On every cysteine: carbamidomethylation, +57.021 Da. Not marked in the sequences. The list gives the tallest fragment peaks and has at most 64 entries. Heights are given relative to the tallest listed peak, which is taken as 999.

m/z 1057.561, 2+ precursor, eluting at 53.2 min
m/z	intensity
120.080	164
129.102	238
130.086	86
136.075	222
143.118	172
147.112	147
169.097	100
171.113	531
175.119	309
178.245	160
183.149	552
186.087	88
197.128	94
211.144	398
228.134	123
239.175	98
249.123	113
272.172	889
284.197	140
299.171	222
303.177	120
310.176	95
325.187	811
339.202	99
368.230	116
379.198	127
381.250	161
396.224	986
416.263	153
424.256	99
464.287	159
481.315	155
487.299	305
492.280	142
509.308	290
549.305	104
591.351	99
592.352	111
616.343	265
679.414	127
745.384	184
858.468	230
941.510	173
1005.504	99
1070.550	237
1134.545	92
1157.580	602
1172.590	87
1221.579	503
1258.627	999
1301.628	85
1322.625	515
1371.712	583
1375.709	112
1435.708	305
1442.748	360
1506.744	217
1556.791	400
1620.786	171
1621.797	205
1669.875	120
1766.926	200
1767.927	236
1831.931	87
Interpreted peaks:
mz,ion
175.119,y1
303.177,y2
416.263,y3
487.299,y4
616.343,y5
745.384,y6
858.468,y7
1005.504,y8
1134.545,y9
1221.579,y10
1322.625,y11
1435.708,y12
1506.744,y13
1620.786,y14
171.113,b2
284.197,b3
381.250,b4
679.414,b7
941.510,y8-64
1070.550,y9-64
1157.580,y10-64
1258.627,y11-64
1371.712,y12-64
1442.748,y13-64
1556.791,y14-64
1669.875,y15-64
1766.926,y16-64
591.351,b6-17
143.118,a2
299.171,int(LNA)
325.187,int(PLN)
396.224,int(PLNA)
509.308,int(PLNAL)
1621.797,y14 13C
1767.927,y16-64 13C
Possible peptides: {"VALPLNALTSEM(ox)LEEALQR": "99%"}
PTMs: oxidation on M12
Molecular formula: C91H156N24O31S
Share of listed intensity explained: 69%
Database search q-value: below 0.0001
Neutral mass: 2113.107 Da

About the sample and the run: The sample is from Prevotella intermedia ATCC 25611 = DSM 20706. Sample conditions: strain: ATCC 25611; medium: brain-heart infusion and tryptic soy broth with hemin, vitamin K and cysteine; time: 24 h growth. Proteins were proteolysed with trypsin. Instrument: Orbitrap Fusion Lumos.